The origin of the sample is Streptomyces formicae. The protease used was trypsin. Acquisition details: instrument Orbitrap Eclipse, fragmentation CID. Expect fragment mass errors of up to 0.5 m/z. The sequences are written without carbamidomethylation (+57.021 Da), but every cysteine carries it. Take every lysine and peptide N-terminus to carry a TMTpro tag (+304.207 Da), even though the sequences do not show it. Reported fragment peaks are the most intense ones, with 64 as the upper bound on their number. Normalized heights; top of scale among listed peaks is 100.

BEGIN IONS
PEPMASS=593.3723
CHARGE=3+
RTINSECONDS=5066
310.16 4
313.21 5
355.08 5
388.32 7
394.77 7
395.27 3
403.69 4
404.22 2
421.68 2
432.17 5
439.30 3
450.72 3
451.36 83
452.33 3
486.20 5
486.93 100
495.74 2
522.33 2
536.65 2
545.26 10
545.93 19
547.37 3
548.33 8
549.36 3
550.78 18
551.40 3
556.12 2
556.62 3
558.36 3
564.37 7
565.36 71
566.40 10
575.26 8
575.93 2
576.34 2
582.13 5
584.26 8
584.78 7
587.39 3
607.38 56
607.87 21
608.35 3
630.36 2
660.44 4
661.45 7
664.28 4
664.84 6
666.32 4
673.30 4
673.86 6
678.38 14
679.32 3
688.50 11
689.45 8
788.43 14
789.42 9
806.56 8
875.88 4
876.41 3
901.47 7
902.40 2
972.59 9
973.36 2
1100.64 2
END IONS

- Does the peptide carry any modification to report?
  No, there is none to report.

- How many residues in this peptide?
  A total of 10 residues.

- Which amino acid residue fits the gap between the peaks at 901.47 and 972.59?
  Peak-to-peak difference 71.12; matches alanine (A), residue mass 71.04.

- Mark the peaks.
  y2 565.36
y3 678.38
y4 806.56
y5^2+ 439.30
b4 788.43
b5 901.47
b6 972.59
b6^2+ 486.93
b7 1100.64
b7^2+ 550.78
b8^2+ 607.38
y1 or b5^2+ 451.36
y2 isotope 566.40
y3 isotope 679.32
b4 isotope 789.42
b5 isotope 902.40

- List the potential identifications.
  LELQLAQLNK
Match probability: 99%
Not ruled out: none

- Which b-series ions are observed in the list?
  b4, b5, b6, b7 and b8.

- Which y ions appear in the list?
  y2, y3, y4 and y5.